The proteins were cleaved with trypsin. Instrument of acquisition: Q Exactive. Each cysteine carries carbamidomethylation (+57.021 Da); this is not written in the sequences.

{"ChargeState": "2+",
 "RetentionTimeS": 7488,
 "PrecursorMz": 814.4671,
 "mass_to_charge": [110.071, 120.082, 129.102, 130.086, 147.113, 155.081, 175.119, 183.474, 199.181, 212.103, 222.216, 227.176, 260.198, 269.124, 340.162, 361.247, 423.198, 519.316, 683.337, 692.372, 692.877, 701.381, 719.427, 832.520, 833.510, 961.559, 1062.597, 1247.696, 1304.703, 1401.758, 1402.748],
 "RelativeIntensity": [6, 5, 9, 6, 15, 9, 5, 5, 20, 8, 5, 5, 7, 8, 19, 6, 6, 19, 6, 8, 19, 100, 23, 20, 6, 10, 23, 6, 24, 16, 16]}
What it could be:
1. LLPGGGATELTVSATLK, 99%
Modifications: none | Molecular formula: C72H126N18O24 | Theoretical neutral mass: 1626.9192 Da | Intensity explained: 86% | Backbone bonds with an ion: 11 of 16 | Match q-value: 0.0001 | Neutral mass: 1626.920 Da | Stretches of unproven order: G5-A7, T11-V12, S13-A14
Assignments: 701.381 [y15^2], 1304.703 [y14], 1062.597 [y10], 719.427 [y7], 199.181 [a2], 832.520 [y8], 692.877 [y15-NH3^2], 340.162 [internal PGGGA], 519.316 [y5], 1401.758 [y15], 147.113 [y1], 961.559 [y9], 155.081 [internal PG], 129.102 [y1-H2O], 269.124 [internal PGGG], 212.103 [internal PGG], 692.372 [y15-H2O^2], 260.198 [y2], 361.247 [y3], 1247.696 [y13], 130.086 [y1-NH3], 227.176 [b2]